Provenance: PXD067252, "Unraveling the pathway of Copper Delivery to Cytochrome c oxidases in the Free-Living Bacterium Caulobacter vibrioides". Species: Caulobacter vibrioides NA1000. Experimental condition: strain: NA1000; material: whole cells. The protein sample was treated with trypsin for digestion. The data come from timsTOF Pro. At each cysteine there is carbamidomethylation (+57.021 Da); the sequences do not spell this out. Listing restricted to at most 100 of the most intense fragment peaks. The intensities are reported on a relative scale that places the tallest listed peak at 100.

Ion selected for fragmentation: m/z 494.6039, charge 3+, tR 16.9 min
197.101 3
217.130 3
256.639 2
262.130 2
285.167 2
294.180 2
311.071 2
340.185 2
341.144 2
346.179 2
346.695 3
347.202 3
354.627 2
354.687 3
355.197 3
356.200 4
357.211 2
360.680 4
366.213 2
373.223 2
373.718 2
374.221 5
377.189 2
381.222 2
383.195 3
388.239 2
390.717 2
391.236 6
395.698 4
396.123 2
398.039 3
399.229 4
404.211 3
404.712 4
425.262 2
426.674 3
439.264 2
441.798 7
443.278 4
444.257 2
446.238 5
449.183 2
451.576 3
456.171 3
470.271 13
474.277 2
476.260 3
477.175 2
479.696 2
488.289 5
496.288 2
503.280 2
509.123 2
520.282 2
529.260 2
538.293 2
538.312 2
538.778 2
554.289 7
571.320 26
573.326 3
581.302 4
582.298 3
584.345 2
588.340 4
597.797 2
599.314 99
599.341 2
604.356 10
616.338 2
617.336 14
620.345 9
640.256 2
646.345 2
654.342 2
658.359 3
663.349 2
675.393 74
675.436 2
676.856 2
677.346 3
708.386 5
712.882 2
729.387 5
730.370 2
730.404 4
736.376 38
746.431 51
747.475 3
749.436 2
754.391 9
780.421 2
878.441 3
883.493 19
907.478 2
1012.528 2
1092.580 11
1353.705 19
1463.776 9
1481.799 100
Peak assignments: 294.180: y2 | 391.236: y3 | 604.356: y5 | 675.393: y6 | 746.431: y7 | 373.718: y7(2+) | 883.493: y8 | 1012.528: y9 | 663.349: y12(2+) | 399.229: b3 | 470.271: b4 | 599.314: b5 | 736.376: b6 | 404.211: b7(2+) | 878.441: b8 | 373.223: y3-H2O | 658.359: y6-NH3 | 597.797: y11-H2O(2+) | 654.342: y12-H2O(2+) | 381.222: b3-H2O | 581.302: b5-H2O | 582.298: b5-NH3 | 395.698: b7-NH3(2+) | 571.320: a5 | 1481.799: parent | 285.167: int AGR
Best candidate: RIEAEHAAGRPFK, 99%
Modified residues: none; From protein: Succinyl-CoA:coenzyme A transferase (CCNA_03840, A0A0H3CG62); Location: 62-74; Species: Caulobacter vibrioides; Observed mass: 1480.790 Da